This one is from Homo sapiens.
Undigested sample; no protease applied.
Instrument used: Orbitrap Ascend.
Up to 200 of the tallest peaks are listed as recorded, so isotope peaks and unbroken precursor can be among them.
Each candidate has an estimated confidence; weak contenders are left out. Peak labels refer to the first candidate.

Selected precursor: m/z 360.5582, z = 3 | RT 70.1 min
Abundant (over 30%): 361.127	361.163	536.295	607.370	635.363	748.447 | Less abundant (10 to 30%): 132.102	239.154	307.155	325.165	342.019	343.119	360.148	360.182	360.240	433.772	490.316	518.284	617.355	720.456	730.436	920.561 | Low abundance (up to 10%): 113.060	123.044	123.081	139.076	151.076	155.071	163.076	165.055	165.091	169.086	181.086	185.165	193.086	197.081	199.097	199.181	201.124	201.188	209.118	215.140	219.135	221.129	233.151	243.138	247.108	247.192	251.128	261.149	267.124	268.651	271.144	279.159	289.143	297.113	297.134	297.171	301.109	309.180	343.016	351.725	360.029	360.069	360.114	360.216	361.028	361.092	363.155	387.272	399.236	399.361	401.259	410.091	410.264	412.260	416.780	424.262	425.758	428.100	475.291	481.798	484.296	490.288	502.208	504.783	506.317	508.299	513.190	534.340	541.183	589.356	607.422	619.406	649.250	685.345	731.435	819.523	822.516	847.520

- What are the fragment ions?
  y1+ = 132.102 | int(VT) = 201.124 | a2+ = 215.140 | y2+ = 233.151 | b4++ = 268.651 | b5-H2O++ = 309.180 | b3+ = 399.236 | y7-H2O++ = 410.264 | b7++ = 424.262 | int(IRHV) = 506.317 | a4+ = 508.299 | b4-H2O+ = 518.284 | b4+ = 536.295 | a5+ = 607.370 | b5-H2O+ = 617.355 | b5+ = 635.363 | a6+ = 720.456 | b6-H2O+ = 730.436 | b6-H2O+ M+1 = 731.435 | b6+ = 748.447 | y7-H2O+ = 819.523 | b7+ = 847.520

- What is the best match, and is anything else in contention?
    EIRHVLVTL	0.99

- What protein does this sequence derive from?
  Myosin light polypeptide 6 (MYL6, P60660), residues 108 to 116.

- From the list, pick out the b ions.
  b3, b4, b5, b6 and b7.

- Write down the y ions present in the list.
  y1 and y2.